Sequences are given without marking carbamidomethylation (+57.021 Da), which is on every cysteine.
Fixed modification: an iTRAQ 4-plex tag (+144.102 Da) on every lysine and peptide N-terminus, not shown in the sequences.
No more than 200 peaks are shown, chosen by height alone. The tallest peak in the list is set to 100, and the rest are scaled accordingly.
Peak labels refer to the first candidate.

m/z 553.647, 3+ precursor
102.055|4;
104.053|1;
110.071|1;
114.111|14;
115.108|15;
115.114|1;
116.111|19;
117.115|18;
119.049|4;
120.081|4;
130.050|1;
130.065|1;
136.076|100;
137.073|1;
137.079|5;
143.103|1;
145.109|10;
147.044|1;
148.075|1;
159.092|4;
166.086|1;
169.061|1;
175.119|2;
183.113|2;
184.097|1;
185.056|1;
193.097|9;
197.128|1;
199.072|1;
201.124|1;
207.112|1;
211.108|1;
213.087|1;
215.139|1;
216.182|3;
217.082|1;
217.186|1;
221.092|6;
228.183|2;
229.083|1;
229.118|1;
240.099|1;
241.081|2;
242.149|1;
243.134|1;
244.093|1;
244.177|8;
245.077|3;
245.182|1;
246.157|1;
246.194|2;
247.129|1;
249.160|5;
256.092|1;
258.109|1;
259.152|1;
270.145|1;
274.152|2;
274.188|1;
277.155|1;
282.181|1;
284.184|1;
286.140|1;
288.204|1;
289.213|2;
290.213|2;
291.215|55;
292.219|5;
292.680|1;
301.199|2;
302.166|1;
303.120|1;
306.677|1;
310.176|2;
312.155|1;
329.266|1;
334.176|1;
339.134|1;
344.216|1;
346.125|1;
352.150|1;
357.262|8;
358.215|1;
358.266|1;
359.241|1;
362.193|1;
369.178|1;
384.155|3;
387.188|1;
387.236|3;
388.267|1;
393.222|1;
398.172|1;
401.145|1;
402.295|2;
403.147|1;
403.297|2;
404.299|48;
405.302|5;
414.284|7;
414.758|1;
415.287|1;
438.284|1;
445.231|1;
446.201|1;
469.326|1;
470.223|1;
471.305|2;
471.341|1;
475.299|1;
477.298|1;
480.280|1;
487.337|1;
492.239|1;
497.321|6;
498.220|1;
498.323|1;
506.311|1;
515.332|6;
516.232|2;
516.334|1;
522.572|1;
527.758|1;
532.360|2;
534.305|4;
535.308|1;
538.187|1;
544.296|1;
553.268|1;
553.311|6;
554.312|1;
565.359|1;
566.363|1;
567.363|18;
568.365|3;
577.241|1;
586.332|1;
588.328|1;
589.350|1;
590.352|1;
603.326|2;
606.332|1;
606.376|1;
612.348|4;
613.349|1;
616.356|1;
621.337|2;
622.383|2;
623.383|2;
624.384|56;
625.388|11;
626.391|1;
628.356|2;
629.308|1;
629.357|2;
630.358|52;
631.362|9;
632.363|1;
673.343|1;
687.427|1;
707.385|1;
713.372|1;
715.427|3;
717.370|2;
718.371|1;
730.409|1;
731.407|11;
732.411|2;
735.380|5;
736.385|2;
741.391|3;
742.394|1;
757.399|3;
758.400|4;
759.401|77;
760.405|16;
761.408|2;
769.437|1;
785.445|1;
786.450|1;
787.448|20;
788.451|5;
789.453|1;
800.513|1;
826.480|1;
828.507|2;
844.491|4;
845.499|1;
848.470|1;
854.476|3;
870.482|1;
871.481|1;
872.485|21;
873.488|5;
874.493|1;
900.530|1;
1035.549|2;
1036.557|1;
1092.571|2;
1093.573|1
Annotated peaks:
291.22,y1
404.30,y2
567.36,y3
284.18,y3²⁺
624.38,y4
787.45,y5
900.53,y6
244.18,b1
357.26,b2
414.28,b3
515.33,b4
630.36,b5
759.40,b6
872.49,b7
1035.55,b8
1092.57,b9
274.19,y1-NH3
606.38,y4-H2O
497.32,b4-H2O
612.35,b5-H2O
741.39,b6-H2O
854.48,b7-H2O
216.18,a1
329.27,a2
487.34,a4
731.41,a6
844.49,a7
193.10,YG-CO internal
199.07,TD-H2O internal
215.14,EL-CO internal
217.08,TD internal
221.09,YG internal
243.13,EL internal
245.08,DE internal
249.16,LY-CO internal
277.16,LY internal
334.18,LYG internal
346.13,TDE internal
384.16,YGY internal
387.19,LGTD internal
403.15,GTDE internal
102.06,imm E
136.08,imm Y
145.11,whole tag
114.11,reporter ion
115.11,reporter ion
115.11,reporter ion
116.11,reporter ion
117.12,reporter ion
137.08,imm Y isotope
217.19,a1 isotope
245.18,b1 isotope
292.22,y1 isotope
358.27,b2 isotope
405.30,y2 isotope
415.29,b3 isotope
498.32,b4-H2O isotope
516.33,b4 isotope
568.37,y3 isotope
613.35,b5-H2O isotope
625.39,y4 isotope
626.39,y4 2nd isotope
631.36,b5 isotope
632.36,b5 2nd isotope
732.41,a6 isotope
742.39,b6-H2O isotope
760.41,b6 isotope
761.41,b6 2nd isotope
788.45,y5 isotope
789.45,y5 2nd isotope
845.50,a7 isotope
873.49,b7 isotope
874.49,b7 2nd isotope
1036.56,b8 isotope
1093.57,b9 isotope
Peptide: VLGTDELYGYLK
Posterior probability: 99%
Other candidates: none found
PTMs: only the fixed ones
Elemental formula: C72[13C]6H123N15[15N]2O22
Share of listed intensity explained: 82%
Backbone bonds with an ion: 11 of 11
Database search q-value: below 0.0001
Measured neutral mass: 1657.919 Da

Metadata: The sample under study is from Mus musculus. Digestion was done with trypsin. MS used: Q Exactive.